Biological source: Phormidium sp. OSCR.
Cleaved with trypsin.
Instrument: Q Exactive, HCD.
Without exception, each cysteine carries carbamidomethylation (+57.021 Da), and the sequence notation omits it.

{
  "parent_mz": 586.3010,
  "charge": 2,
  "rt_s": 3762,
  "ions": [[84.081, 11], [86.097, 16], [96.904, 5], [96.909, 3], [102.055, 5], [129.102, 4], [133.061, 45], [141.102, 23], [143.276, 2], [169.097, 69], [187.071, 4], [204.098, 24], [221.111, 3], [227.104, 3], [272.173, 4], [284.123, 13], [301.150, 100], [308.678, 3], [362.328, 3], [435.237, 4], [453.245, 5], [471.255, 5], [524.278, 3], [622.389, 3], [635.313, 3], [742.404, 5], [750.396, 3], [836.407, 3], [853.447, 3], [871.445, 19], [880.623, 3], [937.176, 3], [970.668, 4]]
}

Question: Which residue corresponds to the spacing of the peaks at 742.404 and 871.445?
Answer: Gap: 129.041 | Match: glutamate (E) | Residue mass: 129.043

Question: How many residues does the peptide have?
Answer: A total of 12 residues.

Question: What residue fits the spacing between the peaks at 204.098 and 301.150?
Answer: Gap of 97.052 observed, consistent with residue mass 97.053 for proline (P).

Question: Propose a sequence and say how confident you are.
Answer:
1. EGGKVASIEPAN	confident, 99%

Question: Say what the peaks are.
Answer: 84.081 (Imm-K-NH3), 86.097 (Imm-L/I), 102.055 (a(1)), 133.061 (y(1)), 141.102 (int. PA-CO), 169.097 (int. PA), 187.071 (b(2)), 204.098 (y(2)), 227.104 (int. EP), 284.123 (y(3)-NH3), 301.150 (y(3)), 453.245 (b(5)-H2O), 471.255 (b(5)), 524.278 (b(6)-H2O), 742.404 (b(8)), 853.447 (b(9)-H2O), 871.445 (b(9))